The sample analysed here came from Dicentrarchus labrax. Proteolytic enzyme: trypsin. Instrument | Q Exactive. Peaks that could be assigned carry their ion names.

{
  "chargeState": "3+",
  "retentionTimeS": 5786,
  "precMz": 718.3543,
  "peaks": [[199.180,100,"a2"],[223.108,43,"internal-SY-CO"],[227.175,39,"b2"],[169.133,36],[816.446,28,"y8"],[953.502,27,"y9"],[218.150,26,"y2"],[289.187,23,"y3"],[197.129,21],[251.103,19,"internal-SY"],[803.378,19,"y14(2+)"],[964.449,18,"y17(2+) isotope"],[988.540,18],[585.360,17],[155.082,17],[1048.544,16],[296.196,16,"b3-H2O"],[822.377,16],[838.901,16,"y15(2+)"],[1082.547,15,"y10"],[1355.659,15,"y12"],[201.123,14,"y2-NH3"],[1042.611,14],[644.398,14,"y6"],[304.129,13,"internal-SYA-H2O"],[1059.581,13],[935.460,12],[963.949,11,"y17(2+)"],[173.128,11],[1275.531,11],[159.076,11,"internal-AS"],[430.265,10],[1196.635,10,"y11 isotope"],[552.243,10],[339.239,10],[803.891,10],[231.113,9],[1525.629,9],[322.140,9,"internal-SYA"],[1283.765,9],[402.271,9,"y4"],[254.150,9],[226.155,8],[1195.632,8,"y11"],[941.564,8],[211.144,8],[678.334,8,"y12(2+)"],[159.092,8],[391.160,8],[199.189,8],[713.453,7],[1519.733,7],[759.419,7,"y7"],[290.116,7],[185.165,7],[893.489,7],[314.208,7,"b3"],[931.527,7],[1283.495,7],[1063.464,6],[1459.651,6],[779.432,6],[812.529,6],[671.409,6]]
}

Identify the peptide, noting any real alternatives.
  LLSYASYC(+57.02)LEHGDLELAAK (firm, 99%)
Another precursor seems to contribute: IGPVLDSNALQTEVKPVLEK (3+, m/z 717.41): y5 585.360, y6 713.453, y7 812.529, y8 941.564, y9 1042.611